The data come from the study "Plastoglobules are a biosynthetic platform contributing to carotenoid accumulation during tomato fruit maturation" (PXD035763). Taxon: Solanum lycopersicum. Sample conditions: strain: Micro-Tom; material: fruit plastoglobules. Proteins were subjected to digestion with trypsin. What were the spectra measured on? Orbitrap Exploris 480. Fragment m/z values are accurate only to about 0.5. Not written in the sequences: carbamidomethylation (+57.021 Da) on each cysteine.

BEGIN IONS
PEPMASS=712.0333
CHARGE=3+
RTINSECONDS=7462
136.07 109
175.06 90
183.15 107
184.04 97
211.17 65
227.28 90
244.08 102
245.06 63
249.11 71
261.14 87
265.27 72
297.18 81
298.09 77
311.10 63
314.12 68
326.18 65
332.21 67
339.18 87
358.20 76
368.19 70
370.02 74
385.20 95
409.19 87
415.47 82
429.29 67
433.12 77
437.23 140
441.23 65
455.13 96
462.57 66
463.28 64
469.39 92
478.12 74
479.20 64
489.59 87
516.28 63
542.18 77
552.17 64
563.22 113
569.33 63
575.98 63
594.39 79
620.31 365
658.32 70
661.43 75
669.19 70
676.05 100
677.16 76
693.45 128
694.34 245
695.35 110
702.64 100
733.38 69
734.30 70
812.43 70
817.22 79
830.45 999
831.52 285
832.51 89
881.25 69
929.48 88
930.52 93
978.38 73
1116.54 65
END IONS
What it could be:
1) GADAYIDELASVVPIGSGMIR | 0.90
Modified residues: none; Calculated mass: 2133.0776 Da; Precursor mass error: +0.2 ppm; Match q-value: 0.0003; Protein: Methyltransferase (LOC101261439, A0A3Q7HS61); Location: 189-209; Species: Solanum lycopersicum; Measured neutral mass: 2133.078 Da
Fragment assignments: 136.07 -> imm. Y; 175.06 -> y1; 244.08 -> b3; 297.18 -> b4-H2O; 478.12 -> b5; 563.22 -> y5 or a6; 620.31 -> y6; 733.38 -> y7; 812.43 -> y8-H2O; 817.22 -> b8-H2O; 830.45 -> y8; 831.52 -> y8 iso1; 929.48 -> y9